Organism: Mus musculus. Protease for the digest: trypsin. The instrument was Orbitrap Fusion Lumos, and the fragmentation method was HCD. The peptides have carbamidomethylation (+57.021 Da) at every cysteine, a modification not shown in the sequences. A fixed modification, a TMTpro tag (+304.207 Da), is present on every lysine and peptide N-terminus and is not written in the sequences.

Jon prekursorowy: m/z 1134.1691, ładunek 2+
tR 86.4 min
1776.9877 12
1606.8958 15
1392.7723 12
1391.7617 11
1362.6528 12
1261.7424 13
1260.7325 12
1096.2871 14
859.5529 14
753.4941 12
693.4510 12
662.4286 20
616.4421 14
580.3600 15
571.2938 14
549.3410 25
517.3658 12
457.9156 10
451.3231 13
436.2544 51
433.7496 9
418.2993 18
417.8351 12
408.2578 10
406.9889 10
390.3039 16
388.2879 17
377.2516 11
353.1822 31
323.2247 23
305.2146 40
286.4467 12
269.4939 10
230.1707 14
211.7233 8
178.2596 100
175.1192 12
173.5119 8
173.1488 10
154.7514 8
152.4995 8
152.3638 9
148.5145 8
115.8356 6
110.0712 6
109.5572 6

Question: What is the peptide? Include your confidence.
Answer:
1) MLITIMGTVKPNANR (99%)

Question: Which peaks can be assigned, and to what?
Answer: y1 175.1192, tag ion 305.2146, a1 408.2578, b1 436.2544, b2 549.3410, y5 571.2938, b3 662.4286, y9 1260.7325, y9 M+1 1261.7424, y10 1391.7617, y10 M+1 1392.7723

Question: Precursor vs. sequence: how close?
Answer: Calc. m/z 1134.1648, error +3.8 ppm.

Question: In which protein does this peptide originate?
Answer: Galectin-3 (Lgals3, P16110), residues 144 to 158.

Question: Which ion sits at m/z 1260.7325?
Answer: m/z 1260.7325 = y9; the last 9 residues (GTVKPNANR), charge 1+.